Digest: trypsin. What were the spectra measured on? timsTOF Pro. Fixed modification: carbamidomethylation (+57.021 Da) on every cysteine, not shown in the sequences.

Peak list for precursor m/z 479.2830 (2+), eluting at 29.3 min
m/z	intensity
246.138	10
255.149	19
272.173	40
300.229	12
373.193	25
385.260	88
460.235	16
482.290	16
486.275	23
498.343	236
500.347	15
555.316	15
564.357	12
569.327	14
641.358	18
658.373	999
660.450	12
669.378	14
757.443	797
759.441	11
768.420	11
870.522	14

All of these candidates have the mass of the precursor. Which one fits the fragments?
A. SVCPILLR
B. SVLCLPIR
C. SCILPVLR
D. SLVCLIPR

D, i.e. SLVCLIPR. b and y ions matched to peaks: 1 for A, 4 for B, 1 for C and 6 for D.

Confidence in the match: 99%
Assignments: y2-NH3 (255.149); y2 (272.173); LVC internal (373.193); y3 (385.260); LVCL internal (486.275); y4 (498.343); y5 (658.373); y6 (757.443); y7 (870.522)